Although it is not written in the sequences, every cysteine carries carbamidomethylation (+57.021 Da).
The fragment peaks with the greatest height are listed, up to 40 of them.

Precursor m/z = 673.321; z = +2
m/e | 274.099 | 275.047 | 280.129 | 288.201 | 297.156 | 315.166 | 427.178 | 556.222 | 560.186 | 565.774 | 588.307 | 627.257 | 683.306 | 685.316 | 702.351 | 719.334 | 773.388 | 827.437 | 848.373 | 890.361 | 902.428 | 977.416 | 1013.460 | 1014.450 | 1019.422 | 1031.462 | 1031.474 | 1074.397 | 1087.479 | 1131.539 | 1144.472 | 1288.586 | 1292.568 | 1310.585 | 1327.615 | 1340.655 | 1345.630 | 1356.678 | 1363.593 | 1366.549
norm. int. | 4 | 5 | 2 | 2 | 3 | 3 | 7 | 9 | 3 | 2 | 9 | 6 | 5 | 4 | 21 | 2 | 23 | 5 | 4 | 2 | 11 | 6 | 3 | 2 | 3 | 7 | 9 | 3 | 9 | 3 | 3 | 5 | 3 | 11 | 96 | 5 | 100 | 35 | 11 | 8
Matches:
1) QSVEEANGENLR (0.99)
Modified residues: none
Monoisotopic mass: 1344.6270 Da
Intensity explained: 46%
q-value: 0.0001
From protein: Centrosomal protein of 85 kDa (Cep85, Q8BMK0)
Protein positions: 554-565
Species: Mus musculus
Measured neutral mass: 1344.627 Da
Residues the ladder does not order: Q1-S2, G8-N10, L11-R12
Annotated peaks: 288.201 (y2), 588.307 (y5), 702.351 (y6), 773.388 (y7), 902.428 (y8), 1031.474 (y9), 565.774 (y10(2+)), 315.166 (b3), 1013.460 (y9-H2O), 1014.450 (y9-NH3), 297.156 (b3-H2O), 427.178 (b4-NH3), 556.222 (b5-NH3), 627.257 (b6-NH3), 1345.630 (precursor)

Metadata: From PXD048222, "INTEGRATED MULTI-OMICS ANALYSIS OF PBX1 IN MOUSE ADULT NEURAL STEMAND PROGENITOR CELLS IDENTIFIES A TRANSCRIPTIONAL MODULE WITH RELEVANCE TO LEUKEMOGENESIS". Sampled organism(s): Mus musculus. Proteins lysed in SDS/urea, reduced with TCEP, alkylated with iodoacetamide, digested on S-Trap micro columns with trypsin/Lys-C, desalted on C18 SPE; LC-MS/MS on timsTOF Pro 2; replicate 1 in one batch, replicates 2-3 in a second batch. Digested with trypsin. Mass spectrometer: timsTOF Pro 2. Fragment peaks have been charge-reduced to 1+ wherever their charge could be determined.